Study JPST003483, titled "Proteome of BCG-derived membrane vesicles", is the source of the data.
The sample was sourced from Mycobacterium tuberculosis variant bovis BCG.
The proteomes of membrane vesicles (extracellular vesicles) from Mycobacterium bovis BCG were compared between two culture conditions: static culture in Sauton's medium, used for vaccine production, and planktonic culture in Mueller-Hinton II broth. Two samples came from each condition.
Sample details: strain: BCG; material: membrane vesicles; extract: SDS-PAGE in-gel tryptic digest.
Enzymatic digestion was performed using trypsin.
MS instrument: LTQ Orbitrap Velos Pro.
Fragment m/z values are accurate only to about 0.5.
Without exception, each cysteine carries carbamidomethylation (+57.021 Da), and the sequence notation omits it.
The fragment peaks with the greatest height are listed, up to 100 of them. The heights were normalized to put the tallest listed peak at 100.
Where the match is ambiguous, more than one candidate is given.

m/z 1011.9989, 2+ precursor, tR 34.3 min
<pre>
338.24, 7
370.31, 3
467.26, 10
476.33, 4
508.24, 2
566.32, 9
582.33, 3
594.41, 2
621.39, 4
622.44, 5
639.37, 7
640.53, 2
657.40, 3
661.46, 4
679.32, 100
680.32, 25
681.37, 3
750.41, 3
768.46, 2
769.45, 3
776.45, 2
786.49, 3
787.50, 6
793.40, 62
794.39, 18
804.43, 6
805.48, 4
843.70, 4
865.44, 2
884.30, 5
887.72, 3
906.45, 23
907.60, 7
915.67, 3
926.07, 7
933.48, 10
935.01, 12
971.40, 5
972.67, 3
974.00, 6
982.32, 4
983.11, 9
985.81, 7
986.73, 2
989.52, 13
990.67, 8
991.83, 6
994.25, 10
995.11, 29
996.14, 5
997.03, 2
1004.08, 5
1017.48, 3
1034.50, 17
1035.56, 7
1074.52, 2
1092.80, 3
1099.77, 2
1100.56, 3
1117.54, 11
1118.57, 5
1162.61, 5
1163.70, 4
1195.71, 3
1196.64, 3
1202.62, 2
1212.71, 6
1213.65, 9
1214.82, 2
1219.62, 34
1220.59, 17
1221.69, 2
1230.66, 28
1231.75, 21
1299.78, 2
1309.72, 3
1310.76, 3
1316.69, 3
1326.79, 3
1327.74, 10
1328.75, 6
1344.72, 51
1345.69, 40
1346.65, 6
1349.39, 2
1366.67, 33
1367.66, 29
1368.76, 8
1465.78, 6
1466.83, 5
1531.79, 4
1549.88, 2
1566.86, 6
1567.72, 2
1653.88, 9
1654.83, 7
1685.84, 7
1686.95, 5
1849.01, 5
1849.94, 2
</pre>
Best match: NAAISTVFGQQLNPDEYR
ID confidence: near certain
Competing matches: none found
Modified residues: none
Chemical formula: C88H135N25O30
Calculated monoisotopic mass: 2021.9807 Da
Error: +1.3 ppm
Share of listed intensity explained: 76%
Backbone bonds with an ion: 14 of 17
Measured neutral mass: 2021.983 Da
Matched peaks: 338.24 = y2 | 370.31 = b4 | 467.26 = y3 | 582.33 = y4 | 639.37 = b7-18 | 640.53 = b7-18 13C | 657.40 = b7 | 679.32 = y5 | 680.32 = y5 13C | 776.45 = a8 | 786.49 = b8-18 | 787.50 = b8-17 | 793.40 = y6 | 794.39 = y6 13C | 804.43 = b8 | 805.48 = b8 13C | 906.45 = y7 | 907.60 = y7 13C | 989.52 = b10 | 990.67 = b10 13C | 1017.48 = y8-17 | 1034.50 = y8 | 1035.56 = y8 13C | 1100.56 = b11-17 | 1117.54 = b11 | 1118.57 = b11 13C | 1162.61 = y9 | 1163.70 = y9 13C | 1212.71 = b12-18 | 1213.65 = b12-17 | 1214.82 = b12-17 13C | 1219.62 = y10 | 1220.59 = y10 13C | 1230.66 = b12 | 1231.75 = b12 13C | 1316.69 = a13 | 1326.79 = b13-18 | 1327.74 = b13-17 | 1328.75 = b13-17 13C | 1344.72 = b13 | 1345.69 = b13 13C | 1366.67 = y11 | 1367.66 = y11 13C | 1465.78 = y12 | 1466.83 = y12 13C | 1566.86 = y13 | 1567.72 = y13 13C | 1653.88 = y14 | 1654.83 = y14 13C | 1685.84 = b16 | 1686.95 = b16 13C | 1849.01 = b17 | 1849.94 = b17 13C